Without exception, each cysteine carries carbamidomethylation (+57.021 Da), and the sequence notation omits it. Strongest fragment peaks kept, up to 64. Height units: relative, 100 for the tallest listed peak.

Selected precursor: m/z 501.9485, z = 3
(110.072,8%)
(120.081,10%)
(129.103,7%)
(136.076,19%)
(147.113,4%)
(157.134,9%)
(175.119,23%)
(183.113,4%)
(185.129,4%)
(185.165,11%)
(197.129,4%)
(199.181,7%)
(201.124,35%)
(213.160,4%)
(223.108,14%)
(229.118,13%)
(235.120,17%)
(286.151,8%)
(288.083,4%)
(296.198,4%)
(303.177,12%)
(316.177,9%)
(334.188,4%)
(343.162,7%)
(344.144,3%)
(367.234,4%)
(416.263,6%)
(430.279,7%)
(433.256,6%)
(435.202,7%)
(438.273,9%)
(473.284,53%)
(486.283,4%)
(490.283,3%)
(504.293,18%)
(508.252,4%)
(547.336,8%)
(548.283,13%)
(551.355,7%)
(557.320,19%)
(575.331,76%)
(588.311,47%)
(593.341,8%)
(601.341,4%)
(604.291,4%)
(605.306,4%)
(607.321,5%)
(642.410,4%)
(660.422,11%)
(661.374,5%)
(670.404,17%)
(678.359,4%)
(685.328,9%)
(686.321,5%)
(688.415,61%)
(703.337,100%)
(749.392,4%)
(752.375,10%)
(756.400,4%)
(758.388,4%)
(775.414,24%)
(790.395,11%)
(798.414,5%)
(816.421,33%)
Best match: HPVVAALLDDGLQR (confidence 99%)
Monoisotopic mass: 1502.8205 Da
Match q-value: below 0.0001
Species: Photorhabdus laumondii
Neutral mass: 1502.824 Da
Marked peaks: immonium H 110.072; int. AL-CO 157.134; y1 175.119; int. AL 185.129; int. PV 197.129; int. LD-CO 201.124; int. LD 229.118; b2 235.120; y2-NH3 286.151; int. DDG 288.083; int. PVV 296.198; y2 303.177; b3-H2O 316.177; b3 334.188; int. LDD 344.144; int. PVVA 367.234; y3 416.263; b4 433.256; int. PVVAA 438.273; y4 473.284; b5-H2O 486.283; b5 504.293; a6 547.336; int. PVVAAL 551.355; b6-H2O 557.320; b6 575.331; y5 588.311; a7 660.422; b7-H2O 670.404; y6-H2O 685.328; y6-H2O isotope 686.321; b7 688.415; y6 703.337; y7-H2O 798.414; y7 816.421

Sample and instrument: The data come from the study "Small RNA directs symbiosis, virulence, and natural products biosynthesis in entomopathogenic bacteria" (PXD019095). The sample under study is from Photorhabdus laumondii. The protease here was trypsin. Instrument = Q Exactive.